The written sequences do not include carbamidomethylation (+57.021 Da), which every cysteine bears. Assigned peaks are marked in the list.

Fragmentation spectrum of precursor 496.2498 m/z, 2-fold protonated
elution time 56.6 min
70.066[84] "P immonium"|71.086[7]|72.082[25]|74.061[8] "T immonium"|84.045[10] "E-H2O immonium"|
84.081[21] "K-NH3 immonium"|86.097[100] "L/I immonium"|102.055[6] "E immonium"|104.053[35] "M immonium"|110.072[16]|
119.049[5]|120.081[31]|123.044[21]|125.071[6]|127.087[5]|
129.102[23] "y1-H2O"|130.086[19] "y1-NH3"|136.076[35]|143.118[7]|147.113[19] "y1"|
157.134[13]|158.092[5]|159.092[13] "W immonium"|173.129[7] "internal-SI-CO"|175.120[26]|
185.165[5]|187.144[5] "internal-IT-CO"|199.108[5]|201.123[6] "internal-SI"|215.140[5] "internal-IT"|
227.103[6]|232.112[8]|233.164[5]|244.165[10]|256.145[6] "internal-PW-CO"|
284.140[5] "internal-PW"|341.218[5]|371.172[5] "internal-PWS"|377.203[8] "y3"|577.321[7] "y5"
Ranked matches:
* MPWSITEK	highly likely, 90%
Chemical formula: C45H70N10O13S | Calculated mass: 990.4845 Da | Mass error: +0.6 ppm | Source protein: Exosome complex exonuclease RRP44 (DIS3, Q9Y2L1) | Residues: 455-462 | Observed mass: 990.485 Da | Order taken from the database: M1-W3, S4-I5, T6-E7

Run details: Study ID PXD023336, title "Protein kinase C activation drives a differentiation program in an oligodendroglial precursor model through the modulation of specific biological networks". Species sampled: Homo sapiens. Peptides were produced with trypsin as the protease. Fragmentation was carried out by HCD, with Q Exactive as the instrument.